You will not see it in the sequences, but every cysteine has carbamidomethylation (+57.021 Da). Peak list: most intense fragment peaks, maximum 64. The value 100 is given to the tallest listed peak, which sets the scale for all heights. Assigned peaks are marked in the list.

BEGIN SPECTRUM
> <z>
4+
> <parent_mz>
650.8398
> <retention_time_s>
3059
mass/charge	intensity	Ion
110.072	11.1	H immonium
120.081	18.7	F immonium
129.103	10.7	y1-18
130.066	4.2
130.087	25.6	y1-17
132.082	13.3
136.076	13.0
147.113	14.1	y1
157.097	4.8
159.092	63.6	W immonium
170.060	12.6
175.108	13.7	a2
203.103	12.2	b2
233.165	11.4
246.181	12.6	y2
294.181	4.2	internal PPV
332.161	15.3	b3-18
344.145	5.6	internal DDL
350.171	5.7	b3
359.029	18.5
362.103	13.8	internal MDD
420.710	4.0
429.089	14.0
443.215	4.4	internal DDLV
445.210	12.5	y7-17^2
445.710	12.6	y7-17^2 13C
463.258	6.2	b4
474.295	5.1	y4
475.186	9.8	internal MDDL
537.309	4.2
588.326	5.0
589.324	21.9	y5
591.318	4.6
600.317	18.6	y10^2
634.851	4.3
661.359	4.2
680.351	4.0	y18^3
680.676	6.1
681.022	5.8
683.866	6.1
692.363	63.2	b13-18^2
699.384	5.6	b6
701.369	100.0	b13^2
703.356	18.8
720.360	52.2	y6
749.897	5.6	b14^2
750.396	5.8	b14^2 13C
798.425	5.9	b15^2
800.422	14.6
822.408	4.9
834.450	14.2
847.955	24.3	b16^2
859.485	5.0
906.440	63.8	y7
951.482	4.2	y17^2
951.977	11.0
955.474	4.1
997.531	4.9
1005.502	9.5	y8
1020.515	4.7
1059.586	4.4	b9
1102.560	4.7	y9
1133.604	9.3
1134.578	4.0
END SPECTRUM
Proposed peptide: TTFIVHGFRPTGSPPVWMDDLVK [near certain]
Mods: none
Calculated monoisotopic mass: 2599.3257 Da
Mass error: +1.7 ppm
Matched intensity: 74%
Backbone bonds with an ion: 15 of 22
Protein match: Lipase member H (LIPH, Q8WWY8)
Location: 71-93
Neutral mass: 2599.330 Da
Residues the ladder does not order: G7-R9, P10-S13, D20-L21

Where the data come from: The sample was prepared from Homo sapiens. The peptides come from proteins digested with trypsin. Precursor fragmentation: HCD.